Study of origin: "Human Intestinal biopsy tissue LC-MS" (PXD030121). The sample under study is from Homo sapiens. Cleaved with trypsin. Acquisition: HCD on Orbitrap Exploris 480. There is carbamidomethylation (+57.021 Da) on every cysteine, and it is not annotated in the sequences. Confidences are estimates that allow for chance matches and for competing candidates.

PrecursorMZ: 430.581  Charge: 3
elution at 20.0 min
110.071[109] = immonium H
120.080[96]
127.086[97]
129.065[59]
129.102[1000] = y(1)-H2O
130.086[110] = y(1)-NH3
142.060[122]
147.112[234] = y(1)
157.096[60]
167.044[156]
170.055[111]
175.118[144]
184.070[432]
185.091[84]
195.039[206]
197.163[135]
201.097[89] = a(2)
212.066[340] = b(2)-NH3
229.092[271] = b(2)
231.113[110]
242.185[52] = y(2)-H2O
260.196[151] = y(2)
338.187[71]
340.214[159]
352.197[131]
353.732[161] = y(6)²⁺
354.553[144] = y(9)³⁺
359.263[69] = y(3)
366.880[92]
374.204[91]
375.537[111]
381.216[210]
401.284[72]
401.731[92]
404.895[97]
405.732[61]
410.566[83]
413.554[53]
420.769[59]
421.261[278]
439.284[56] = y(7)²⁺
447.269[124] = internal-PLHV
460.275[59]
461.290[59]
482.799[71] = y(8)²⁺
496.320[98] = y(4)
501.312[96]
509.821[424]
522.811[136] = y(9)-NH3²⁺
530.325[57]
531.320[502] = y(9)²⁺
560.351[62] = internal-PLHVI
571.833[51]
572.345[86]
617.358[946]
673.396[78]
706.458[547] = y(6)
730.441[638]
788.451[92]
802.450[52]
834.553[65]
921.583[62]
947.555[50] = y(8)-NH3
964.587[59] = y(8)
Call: NNPSK[Carbamyl]PLHVIK
ID confidence: fairly high, 85%
Other possibilities: something else (very low, 15%)
Mods: carbamylation on K5; Elemental formula: C57H96N18O16; Monoisotopic mass: 1288.7252 Da; Share of listed intensity explained: 42%; Backbone bonds with an ion: 8 of 10; Protein's organism: Homo sapiens; Precursor neutral mass: 1288.721 Da; Order taken from the database: P6-L7